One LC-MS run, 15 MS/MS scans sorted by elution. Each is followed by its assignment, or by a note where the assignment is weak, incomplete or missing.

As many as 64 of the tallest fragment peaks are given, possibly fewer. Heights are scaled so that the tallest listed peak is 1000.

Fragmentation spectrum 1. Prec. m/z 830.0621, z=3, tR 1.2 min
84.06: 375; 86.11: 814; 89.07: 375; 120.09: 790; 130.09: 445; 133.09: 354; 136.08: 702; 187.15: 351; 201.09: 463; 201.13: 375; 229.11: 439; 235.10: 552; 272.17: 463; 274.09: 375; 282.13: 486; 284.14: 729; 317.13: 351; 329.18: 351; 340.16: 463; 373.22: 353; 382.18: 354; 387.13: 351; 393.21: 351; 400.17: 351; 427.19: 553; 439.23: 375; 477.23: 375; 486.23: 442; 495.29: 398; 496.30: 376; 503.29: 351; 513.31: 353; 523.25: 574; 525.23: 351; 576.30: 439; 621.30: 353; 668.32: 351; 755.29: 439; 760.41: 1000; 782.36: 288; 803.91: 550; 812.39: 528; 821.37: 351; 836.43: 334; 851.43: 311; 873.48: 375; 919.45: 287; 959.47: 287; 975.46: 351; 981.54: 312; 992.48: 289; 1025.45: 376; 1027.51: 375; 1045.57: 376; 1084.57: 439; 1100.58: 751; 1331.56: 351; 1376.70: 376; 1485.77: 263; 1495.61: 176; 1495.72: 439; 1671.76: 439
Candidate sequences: unknown
Precursor neutral mass: 2487.164 Da

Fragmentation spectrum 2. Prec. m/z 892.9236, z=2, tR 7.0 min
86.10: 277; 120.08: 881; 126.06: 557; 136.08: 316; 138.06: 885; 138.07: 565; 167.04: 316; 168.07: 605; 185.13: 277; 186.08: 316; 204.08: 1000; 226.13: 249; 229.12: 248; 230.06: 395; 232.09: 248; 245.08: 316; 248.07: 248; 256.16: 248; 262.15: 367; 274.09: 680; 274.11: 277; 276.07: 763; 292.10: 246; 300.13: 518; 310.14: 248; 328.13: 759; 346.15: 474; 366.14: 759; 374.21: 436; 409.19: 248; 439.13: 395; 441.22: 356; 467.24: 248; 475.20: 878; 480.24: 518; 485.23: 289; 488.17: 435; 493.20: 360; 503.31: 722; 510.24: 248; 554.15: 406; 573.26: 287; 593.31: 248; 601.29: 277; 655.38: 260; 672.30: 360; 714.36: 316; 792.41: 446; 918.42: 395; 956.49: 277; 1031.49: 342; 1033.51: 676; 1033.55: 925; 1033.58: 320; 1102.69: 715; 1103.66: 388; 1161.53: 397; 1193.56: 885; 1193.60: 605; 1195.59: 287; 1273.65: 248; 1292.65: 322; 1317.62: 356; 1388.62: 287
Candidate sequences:
#1 C(cam)DYDEPLYLISVVAK, fairly confident, 90%
Precursor neutral mass: 1783.833 Da
Order not shown by the fragments: C1-D2, P6-I10, S11-K15
Fragment assignments: b2 at 276.07, y5 at 503.31, y10 at 1102.69, b4 at 554.15, b3 at 439.13, a2 at 248.07

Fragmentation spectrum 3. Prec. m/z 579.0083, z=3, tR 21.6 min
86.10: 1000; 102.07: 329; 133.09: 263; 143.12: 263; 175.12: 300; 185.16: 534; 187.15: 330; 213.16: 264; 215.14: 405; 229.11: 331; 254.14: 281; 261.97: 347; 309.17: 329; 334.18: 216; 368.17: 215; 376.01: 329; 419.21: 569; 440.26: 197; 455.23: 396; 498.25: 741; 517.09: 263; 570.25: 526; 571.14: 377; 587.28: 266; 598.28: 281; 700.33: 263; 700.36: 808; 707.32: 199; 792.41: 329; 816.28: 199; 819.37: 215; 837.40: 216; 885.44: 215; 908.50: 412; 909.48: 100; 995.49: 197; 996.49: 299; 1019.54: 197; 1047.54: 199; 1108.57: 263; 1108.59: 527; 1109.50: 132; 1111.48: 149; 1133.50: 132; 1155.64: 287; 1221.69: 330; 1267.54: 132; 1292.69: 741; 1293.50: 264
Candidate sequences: no peptide assigned
Precursor neutral mass: 1734.003 Da

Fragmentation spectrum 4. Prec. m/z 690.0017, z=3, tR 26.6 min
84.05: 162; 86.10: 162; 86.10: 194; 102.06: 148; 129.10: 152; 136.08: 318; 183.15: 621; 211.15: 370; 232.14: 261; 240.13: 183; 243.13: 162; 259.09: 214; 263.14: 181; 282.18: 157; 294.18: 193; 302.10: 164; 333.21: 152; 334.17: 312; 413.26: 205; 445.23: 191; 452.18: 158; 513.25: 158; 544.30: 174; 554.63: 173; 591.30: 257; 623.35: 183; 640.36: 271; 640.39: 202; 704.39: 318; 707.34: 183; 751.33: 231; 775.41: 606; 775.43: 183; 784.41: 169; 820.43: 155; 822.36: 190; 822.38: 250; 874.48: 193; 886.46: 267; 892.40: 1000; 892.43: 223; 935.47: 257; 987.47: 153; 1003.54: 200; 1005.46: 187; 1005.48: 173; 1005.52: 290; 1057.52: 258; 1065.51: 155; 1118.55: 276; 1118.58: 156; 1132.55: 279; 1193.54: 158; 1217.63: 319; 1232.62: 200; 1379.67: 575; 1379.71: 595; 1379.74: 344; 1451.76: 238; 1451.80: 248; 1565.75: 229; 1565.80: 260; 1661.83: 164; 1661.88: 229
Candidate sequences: unassigned
Precursor neutral mass: 2066.983 Da

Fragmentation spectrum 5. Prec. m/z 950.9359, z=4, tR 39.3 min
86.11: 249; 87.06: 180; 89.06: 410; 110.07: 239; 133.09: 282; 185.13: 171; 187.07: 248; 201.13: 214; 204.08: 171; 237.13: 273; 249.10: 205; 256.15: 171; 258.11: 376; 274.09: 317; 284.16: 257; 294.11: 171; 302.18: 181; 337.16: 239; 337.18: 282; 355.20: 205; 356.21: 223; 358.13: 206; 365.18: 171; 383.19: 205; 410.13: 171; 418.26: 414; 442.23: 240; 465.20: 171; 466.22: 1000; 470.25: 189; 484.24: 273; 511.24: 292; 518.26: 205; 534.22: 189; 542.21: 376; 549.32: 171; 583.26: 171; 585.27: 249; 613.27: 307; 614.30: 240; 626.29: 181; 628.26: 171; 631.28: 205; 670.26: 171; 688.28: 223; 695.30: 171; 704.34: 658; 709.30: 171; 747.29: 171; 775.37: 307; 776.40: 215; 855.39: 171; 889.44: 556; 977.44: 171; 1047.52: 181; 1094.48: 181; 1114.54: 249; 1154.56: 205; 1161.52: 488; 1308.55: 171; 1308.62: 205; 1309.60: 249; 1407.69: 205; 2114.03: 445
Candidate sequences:
#1 (pyro)-QASITM(ox)GPSGNGGAAGAFLDAALAQHVFNSANAGNDLSAK, fairly confident, 90%
Precursor neutral mass: 3799.714 Da
Order not shown by the fragments: Q1-I4, P8-L19, D20-H26, F28-N29, S30-A31, N32-D36, L37-K40
Fragment assignments: b5-H2O at 466.22, y14²⁺ at 704.34, y9 at 889.44, y21 at 2114.03, y4 at 418.26, internal DAA at 258.11, b6-H2O at 613.27, b5 at 484.24, imm(H) at 110.07, b7 at 688.28, y2-NH3 at 201.13, a4 at 355.20, b4 at 383.19, b6 at 631.28, y13 at 1308.62, y14 at 1407.69, y11 at 1047.52, b4-H2O at 365.18

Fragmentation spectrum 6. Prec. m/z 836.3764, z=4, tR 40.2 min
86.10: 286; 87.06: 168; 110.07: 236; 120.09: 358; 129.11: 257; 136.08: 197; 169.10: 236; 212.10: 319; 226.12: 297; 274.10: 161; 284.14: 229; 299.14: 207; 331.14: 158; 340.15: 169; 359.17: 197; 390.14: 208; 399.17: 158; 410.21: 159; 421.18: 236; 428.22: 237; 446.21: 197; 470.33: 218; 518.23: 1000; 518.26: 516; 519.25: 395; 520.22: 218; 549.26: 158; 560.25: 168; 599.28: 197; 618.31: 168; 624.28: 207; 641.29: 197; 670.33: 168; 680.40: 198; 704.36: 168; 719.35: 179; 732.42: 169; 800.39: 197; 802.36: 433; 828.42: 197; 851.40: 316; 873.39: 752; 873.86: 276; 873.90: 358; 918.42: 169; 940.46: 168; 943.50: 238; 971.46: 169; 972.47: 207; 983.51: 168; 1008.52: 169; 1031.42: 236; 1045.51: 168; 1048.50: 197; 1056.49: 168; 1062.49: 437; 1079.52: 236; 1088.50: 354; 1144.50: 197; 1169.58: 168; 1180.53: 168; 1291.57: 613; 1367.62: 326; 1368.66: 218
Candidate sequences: unassigned
Precursor neutral mass: 3341.476 Da

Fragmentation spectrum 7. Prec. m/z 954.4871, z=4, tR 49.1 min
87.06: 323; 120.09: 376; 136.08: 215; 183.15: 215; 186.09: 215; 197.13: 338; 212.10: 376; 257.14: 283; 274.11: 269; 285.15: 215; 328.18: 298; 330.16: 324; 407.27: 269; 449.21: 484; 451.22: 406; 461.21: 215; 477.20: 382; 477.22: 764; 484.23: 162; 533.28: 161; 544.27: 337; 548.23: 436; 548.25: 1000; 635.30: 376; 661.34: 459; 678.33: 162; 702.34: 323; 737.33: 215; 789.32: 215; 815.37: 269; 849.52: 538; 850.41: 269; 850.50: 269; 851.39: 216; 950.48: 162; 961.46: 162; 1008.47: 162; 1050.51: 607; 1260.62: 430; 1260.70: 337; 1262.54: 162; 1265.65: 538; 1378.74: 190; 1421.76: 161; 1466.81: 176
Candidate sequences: no confident match
Precursor neutral mass: 3813.919 Da

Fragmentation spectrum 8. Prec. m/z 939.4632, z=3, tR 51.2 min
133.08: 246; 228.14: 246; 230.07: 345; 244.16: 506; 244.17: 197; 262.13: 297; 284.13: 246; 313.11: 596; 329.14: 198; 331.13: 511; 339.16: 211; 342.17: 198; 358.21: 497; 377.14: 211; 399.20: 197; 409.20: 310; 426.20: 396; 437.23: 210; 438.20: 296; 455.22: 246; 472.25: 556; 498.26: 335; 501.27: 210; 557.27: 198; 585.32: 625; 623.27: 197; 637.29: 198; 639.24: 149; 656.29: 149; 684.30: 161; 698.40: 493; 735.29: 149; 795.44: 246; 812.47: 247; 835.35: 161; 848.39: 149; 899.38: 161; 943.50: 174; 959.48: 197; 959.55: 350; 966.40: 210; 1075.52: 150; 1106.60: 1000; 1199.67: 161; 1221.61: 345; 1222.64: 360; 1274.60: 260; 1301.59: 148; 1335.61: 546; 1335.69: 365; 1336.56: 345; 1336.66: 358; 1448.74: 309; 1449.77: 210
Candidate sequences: unidentified
Precursor neutral mass: 2815.368 Da

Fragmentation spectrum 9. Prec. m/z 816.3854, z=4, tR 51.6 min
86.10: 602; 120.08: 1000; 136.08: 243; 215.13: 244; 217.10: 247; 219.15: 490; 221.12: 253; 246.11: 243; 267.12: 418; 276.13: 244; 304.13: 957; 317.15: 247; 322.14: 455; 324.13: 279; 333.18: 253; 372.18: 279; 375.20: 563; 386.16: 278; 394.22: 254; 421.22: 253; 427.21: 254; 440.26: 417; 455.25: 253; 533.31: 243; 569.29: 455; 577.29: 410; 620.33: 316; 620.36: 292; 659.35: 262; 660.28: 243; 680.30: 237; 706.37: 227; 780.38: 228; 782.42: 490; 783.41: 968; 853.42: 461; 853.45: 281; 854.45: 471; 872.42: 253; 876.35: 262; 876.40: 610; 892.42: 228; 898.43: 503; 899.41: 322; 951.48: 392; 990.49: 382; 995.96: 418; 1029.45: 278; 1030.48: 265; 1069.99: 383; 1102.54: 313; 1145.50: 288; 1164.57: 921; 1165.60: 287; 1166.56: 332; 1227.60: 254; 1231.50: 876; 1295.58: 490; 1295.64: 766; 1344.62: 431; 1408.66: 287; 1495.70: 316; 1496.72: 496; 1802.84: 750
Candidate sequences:
#1 TQTKDEKILVC(cam)GMSDVLLSDMDYSLSSAR, tentative, 40%
#2 TQTKDEKVLVC(cam)GMSDILLSDMDYSLSSAR, tentative, 40%
#3 TQAKDEKILVC(cam)GM(ox)SDILLSDMDYSLSSAR, doubtful, 5%
More than one sequence is compatible with the scan.
Precursor neutral mass: 3261.512 Da
Fragment assignments (first sequence): y7 at 783.41, y8 at 898.43, y12 at 1344.62, b17-NH3²⁺ at 951.48, y6 at 620.33, y9 at 1029.45, b4-H2O²⁺ at 221.12, y3 at 333.18, y5 at 533.31

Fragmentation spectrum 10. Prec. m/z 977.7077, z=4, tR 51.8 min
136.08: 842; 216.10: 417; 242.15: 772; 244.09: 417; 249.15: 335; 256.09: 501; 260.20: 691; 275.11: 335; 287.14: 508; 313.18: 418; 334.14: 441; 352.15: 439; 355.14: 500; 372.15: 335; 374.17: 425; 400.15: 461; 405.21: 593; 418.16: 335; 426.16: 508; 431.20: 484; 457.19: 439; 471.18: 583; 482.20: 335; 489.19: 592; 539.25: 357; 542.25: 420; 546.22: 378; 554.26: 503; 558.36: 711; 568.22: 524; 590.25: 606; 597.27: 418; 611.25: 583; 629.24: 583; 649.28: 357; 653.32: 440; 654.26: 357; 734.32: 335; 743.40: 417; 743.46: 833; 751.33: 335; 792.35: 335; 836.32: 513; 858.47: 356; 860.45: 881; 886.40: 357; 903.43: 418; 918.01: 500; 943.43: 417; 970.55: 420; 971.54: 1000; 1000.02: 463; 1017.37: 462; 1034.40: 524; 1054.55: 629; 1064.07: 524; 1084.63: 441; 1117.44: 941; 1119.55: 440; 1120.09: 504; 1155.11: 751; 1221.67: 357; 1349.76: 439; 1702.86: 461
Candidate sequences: none found
Precursor neutral mass: 3906.802 Da

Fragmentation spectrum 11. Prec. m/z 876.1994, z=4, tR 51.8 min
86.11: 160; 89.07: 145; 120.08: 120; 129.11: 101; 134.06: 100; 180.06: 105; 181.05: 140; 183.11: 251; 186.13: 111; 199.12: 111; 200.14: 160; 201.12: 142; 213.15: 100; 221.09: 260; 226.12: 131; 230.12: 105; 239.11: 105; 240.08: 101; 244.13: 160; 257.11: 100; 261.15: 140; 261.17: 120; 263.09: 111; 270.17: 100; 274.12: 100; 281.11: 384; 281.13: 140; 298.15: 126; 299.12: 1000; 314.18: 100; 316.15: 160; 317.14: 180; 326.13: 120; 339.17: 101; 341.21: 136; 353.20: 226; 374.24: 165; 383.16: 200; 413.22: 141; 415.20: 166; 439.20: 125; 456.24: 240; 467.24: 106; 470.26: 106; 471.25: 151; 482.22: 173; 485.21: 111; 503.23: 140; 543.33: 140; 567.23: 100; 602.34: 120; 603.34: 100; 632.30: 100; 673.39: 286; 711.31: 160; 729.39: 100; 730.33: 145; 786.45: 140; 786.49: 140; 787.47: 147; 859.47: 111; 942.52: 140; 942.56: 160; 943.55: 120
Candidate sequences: no confident match
Precursor neutral mass: 3500.768 Da

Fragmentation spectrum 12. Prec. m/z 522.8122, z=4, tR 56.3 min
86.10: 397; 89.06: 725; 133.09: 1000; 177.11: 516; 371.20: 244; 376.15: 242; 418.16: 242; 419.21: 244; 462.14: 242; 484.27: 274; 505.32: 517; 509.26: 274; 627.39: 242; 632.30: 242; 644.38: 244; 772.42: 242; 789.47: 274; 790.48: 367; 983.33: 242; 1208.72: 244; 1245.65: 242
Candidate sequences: not identified
Precursor neutral mass: 2087.220 Da

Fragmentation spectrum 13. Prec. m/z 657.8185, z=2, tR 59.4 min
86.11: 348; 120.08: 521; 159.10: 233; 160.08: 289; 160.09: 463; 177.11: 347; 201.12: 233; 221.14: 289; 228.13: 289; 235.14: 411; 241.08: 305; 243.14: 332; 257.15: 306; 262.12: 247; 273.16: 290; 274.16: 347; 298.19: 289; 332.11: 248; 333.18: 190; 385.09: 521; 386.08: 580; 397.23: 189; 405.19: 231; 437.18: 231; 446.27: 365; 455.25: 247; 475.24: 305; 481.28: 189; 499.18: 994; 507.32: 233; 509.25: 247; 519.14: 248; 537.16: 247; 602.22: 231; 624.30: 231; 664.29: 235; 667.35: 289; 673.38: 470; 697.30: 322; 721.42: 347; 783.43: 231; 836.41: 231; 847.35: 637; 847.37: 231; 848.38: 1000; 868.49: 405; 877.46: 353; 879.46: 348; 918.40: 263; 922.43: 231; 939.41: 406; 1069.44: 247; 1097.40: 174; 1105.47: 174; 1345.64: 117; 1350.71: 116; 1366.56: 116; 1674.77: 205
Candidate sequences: unknown
Precursor neutral mass: 1313.622 Da

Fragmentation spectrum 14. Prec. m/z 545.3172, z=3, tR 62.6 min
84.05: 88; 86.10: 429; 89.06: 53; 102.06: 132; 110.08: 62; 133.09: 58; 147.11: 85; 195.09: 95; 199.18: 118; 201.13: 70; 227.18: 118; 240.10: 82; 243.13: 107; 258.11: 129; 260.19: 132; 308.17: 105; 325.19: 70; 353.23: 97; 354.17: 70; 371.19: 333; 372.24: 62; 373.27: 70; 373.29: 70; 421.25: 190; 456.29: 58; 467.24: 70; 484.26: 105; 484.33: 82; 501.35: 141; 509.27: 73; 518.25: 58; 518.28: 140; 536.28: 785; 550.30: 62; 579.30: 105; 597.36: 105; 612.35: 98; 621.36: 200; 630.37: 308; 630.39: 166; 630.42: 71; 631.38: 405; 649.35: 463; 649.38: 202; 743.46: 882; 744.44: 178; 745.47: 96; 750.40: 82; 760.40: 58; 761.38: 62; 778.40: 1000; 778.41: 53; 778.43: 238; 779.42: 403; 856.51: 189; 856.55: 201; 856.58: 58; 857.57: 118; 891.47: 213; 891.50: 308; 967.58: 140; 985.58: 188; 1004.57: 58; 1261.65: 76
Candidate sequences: unassigned
Precursor neutral mass: 1632.930 Da

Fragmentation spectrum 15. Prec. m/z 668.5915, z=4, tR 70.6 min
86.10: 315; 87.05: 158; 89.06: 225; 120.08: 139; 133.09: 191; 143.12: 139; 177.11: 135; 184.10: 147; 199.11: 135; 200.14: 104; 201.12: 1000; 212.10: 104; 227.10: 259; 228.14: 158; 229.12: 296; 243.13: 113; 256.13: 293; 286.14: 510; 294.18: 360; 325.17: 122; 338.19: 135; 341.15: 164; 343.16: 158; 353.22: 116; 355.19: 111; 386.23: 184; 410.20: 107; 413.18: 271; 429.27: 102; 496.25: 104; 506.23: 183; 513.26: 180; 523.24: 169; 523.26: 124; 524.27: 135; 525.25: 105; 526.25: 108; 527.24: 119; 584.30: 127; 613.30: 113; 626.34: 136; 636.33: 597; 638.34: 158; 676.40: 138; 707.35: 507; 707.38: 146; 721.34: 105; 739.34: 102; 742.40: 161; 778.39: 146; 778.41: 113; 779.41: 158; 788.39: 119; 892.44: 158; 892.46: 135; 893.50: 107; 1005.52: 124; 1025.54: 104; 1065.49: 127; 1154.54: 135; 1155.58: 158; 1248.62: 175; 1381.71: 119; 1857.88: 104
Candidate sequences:
#1 DLNINPEWISKIENLNAALNDFK, fairly confident, 90%
Protein: CagA (cagA, Q9F225)
Protein positions: 733-755
Organism: Helicobacter pylori
Precursor neutral mass: 2670.337 Da
Order not shown by the fragments: D1-L2, I4-I12, E13-L15, N20-D21, F22-K23
Fragment assignments: a2 at 201.12, y5 at 636.33, y2 at 294.18, b2 at 229.12, internal PEW at 413.18, y4-NH3 at 506.23, y11 at 1248.62, b3 at 343.16, y6 at 707.38, y8 at 892.46, y4 at 523.26, internal PEWIS at 613.30, y7 at 778.41

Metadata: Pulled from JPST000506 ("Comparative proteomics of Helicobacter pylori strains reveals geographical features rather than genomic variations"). Sample details: organism: Helicobacter pylori. Proteins were proteolysed with trypsin.